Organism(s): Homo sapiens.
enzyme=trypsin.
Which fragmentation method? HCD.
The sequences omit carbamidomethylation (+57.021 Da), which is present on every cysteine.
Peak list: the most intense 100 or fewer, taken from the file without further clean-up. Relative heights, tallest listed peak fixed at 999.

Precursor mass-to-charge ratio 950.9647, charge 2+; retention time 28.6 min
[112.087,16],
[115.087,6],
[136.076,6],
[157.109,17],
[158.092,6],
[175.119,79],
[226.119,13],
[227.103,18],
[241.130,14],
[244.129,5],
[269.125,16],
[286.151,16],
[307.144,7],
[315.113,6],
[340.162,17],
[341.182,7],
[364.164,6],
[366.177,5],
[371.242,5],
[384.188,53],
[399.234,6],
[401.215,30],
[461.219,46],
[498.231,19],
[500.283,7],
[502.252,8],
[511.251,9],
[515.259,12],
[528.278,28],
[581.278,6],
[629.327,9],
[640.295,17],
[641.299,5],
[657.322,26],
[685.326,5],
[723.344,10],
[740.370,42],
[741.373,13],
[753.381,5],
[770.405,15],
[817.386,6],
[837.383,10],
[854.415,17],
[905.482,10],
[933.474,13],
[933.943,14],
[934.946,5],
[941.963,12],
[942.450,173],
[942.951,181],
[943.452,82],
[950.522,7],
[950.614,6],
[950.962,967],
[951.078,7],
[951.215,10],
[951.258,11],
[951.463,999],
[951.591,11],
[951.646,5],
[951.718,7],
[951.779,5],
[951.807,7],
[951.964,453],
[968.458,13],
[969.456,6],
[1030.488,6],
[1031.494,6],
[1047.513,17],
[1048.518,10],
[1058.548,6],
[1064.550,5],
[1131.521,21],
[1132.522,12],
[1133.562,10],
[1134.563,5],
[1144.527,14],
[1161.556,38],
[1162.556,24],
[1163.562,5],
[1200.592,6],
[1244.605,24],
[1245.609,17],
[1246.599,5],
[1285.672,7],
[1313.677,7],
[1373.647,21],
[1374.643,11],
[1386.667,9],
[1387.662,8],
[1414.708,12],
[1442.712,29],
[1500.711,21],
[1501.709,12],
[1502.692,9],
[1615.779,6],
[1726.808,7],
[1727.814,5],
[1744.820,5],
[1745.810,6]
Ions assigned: [(175.119, "y1 +R"), (401.215, "y3 +PE"), (515.259, "y4 +N"), (740.370, "y6 +PQ"), (854.415, "y7 +N"), (968.458, "y8 +N"), (1131.521, "y9 +Y"), (1244.605, "y10 +L"), (1373.647, "y11 +E"), (1502.692, "y12 +E"), (1615.779, "y13 +I"), (1744.820, "y14 +E"), (286.151, "b2 +RE"), (399.234, "b3 +I"), (528.278, "b4 +E"), (657.322, "b5 +E"), (770.405, "b6 +L"), (933.474, "b7 +Y"), (1047.513, "b8 +N"), (1161.556, "b9 +N"), (581.278, "b9++"), (1386.667, "b11 +PQ"), (1500.711, "b12 +N"), (1726.808, "b14 +PE"), (157.109, "y1-H2O"), (158.092, "y1-NH3"), (384.188, "y3-NH3"), (498.231, "y4-NH3"), (723.344, "y6-NH3"), (837.383, "y7-NH3"), (269.125, "b2-NH3"), (511.251, "b4-NH3"), (640.295, "b5-NH3"), (753.381, "b6-NH3"), (1030.488, "b8-NH3"), (1144.527, "b9-NH3"), (685.326, "b11-NH3++"), (371.242, "a3"), (500.283, "a4"), (629.327, "a5"), (1133.562, "a9"), (941.963, "precursor-H2O++"), (942.450, "precursor-NH3++"), (950.962, "precursor++"), (226.119, "PQ internal"), (227.103, "PE internal"), (340.162, "NPQ internal"), (112.087, "immonium R-NH3"), (136.076, "immonium Y"), (641.299, "b5-NH3 isotope"), (741.373, "y6 isotope"), (942.951, "precursor-NH3++ isotope"), (943.452, "precursor-NH3++ 2nd isotope"), (969.456, "y8 isotope"), (1031.494, "b8-NH3 isotope"), (1048.518, "b8 isotope"), (1132.522, "y9 isotope"), (1134.563, "a9 isotope"), (1162.556, "b9 isotope"), (1163.562, "b9 2nd isotope"), (1245.609, "y10 isotope"), (1374.643, "y11 isotope"), (1387.662, "b11 isotope"), (1501.709, "b12 isotope"), (1727.814, "b14 isotope"), (1745.810, "y14 isotope")]
Assignment: REIEELYNNPQNPER
Probability correct: 99%
PTMs: none
Mass error: +3.9 ppm
Neutral mass: 1899.915 Da
Order taken from the database: P10-Q11, P13-E14